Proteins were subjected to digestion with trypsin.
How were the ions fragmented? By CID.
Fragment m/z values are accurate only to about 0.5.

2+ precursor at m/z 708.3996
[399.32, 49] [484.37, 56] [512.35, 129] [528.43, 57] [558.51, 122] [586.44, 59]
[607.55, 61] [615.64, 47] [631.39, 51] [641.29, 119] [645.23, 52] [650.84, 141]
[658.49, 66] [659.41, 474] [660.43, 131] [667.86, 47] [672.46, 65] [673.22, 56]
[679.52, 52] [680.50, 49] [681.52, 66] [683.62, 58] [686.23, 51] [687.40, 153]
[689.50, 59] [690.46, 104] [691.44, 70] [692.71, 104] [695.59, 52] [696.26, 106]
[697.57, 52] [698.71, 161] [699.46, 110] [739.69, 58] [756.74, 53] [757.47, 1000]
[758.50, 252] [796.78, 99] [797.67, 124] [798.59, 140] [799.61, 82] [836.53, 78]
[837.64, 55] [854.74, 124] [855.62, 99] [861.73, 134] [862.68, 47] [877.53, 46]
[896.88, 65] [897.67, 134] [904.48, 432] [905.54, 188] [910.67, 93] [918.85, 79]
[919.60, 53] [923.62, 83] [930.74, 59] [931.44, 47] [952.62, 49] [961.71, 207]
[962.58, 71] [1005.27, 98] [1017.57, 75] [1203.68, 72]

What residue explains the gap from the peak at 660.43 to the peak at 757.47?
It works out to 97.04, which fits proline (P) (residue mass 97.05).

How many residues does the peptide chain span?
Number of residues: 13.

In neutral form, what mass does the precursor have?
With 1.00728 as the proton mass, (m/z − 1.00728) × 2 = 1414.785 Da.

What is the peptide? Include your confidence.
VLADLFPASDIVR
Est. probability: 99%

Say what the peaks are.
660.43 y6, 757.47 y7, 904.48 y8, 1017.57 y9, 1203.68 y11, 399.32 b4, 512.35 b5, 659.41 b6, 631.39 a6, 758.50 y7 M+1, 905.54 y8 M+1

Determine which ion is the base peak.
mz=757.47; ion=y7; description=the last 7 residues (PASDIVR), charge 1+

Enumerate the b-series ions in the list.
b4, b5 and b6.

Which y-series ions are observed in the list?
y6, y7, y8, y9 and y11.